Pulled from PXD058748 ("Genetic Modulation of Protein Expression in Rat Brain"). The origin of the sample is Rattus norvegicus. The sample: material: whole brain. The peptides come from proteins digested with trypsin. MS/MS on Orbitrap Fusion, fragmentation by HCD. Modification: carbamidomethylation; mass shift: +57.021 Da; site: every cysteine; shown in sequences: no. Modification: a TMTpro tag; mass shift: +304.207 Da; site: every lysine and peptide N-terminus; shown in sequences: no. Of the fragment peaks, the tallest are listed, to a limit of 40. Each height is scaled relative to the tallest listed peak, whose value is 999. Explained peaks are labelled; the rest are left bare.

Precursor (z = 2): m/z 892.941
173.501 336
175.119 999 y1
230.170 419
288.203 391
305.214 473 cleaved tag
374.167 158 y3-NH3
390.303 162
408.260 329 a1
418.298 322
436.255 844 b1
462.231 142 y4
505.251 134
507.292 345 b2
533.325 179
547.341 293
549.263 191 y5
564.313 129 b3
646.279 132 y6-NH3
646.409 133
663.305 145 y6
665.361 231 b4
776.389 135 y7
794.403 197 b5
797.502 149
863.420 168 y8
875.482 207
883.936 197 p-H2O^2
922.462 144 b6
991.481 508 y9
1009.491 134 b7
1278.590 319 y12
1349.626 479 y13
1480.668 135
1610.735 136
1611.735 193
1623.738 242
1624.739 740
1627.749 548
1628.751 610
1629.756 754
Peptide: MAGTEQSLNSASER (99%)
PTMs: only the fixed ones
Calculated mass: 1783.8695 Da
Matched intensity: 51%
Protein match: Laminin subunit beta-2 (Lamb2, P15800)
Protein positions: 1649-1662
Organism: Rattus norvegicus